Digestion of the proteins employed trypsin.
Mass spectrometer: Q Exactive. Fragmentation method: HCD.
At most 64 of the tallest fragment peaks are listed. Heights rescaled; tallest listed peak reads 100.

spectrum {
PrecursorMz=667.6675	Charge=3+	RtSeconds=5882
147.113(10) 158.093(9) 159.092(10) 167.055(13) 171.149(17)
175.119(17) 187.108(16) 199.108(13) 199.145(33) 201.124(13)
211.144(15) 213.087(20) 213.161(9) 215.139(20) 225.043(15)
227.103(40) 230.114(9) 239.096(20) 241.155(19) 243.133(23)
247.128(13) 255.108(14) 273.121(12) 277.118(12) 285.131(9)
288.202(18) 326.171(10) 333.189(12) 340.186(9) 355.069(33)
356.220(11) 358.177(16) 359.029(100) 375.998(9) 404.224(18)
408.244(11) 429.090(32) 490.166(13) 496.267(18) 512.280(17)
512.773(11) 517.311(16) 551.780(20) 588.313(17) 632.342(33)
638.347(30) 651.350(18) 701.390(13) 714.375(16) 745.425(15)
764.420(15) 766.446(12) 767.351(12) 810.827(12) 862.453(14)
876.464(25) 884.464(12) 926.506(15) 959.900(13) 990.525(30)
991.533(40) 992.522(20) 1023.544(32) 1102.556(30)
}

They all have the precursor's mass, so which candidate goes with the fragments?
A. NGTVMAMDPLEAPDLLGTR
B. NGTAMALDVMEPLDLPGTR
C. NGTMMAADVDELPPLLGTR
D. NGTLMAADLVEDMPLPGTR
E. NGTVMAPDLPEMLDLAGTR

Result: E, NGTVMAPDLPEMLDLAGTR. Count the b and y ions that match: 4 for A, 3 for B, 3 for C, 3 for D and 11 for E.

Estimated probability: 0.99
Annotated peaks:
158.093,y1-NH3
175.119,y1
255.108,b3-H2O
273.121,b3
333.189,y3
404.224,y4
517.311,y5
551.780,y10^2
632.342,y6
714.375,y13^2
745.425,y7
876.464,y8
1102.556,y10